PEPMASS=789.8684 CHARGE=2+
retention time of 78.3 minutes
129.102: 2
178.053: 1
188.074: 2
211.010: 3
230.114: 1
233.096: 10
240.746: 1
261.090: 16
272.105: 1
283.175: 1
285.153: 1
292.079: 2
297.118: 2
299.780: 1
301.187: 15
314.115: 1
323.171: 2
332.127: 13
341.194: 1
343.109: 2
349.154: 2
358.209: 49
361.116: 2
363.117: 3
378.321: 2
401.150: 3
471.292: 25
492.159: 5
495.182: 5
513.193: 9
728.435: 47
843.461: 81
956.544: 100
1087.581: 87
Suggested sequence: MEAC[Carbamidomethyl]MLN[Deamidated]GTVIGPGK
Reliability: 99%
Other candidates: none
Modified residues: carbamidomethylation on C4 and deamidation on N7 | Formula: C65H111N17O22S3 | Bond coverage: 9 of 14 | Residues whose order the peaks leave open: M1-E2, G8-V10, P13-K15
Explained peaks: [(301.19, "y3"), (358.21, "y4"), (471.29, "y5"), (728.44, "y8"), (843.46, "y9"), (956.54, "y10"), (1087.58, "y11"), (261.09, "b2"), (332.13, "b3"), (492.16, "b4"), (129.10, "y1-H2O"), (283.18, "y3-H2O"), (314.12, "b3-H2O"), (233.10, "a2"), (292.08, "internal C[Carbamidomethyl]M"), (343.11, "internal EAC[Carbamidomethyl]-H2O"), (361.12, "internal EAC[Carbamidomethyl]"), (363.12, "internal AC[Carbamidomethyl]M")]

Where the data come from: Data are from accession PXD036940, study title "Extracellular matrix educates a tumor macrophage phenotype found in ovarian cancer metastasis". The sample under study is from Homo sapiens. Recorded for this sample: clinical group: ovarian cancer metastasis; extract: ECM enrichment, urea solubilization, trypsin digest. The enzyme used for digestion was trypsin. Instrument = Q Exactive.